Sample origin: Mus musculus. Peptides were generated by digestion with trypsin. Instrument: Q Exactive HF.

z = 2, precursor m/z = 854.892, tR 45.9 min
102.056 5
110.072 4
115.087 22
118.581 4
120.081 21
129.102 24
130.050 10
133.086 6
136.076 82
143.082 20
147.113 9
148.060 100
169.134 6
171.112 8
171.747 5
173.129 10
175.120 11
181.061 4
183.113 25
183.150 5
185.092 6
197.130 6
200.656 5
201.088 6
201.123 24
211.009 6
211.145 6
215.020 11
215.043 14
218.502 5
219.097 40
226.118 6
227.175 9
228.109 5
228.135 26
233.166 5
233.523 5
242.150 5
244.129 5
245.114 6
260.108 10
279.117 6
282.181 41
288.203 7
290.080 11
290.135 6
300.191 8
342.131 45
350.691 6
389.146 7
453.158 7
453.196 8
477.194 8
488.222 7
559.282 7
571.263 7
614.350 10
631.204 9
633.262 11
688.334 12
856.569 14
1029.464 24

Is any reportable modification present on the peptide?
Affirmative: carbamidomethylation on C5.

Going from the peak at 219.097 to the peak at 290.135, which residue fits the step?
The gap amounts to 71.038; the matching residue is alanine (A) at residue mass 71.037.

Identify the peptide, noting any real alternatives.
VTVVC[+57.0215]EPEDYAGVAAE (secure)

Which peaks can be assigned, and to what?
102.056 -> immonium E | 115.087 -> int(AA-CO) | 130.050 -> y1-H2O | 136.076 -> immonium Y | 143.082 -> int(AA) | 148.060 -> y1 | 171.112 -> int(VA) | 173.129 -> a2 | 183.113 -> b2-H2O | 201.088 -> y2-H2O | 201.123 -> b2 | 219.097 -> y2 | 228.135 -> int(AGV) | 242.150 -> int(VAA) | 260.108 -> int(VC[+57.0215]) | 282.181 -> b3-H2O | 290.080 -> int(C[+57.0215]E) | 290.135 -> y3 | 300.191 -> b3 | 342.131 -> int(PED) | 389.146 -> int(VC[+57.0215]E) | 688.334 -> b6 | 1029.464 -> b9

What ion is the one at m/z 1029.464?
You are looking at b9 at m/z 1029.464, which corresponds to the first 9 residues (VTVVCEPED), charge 1+.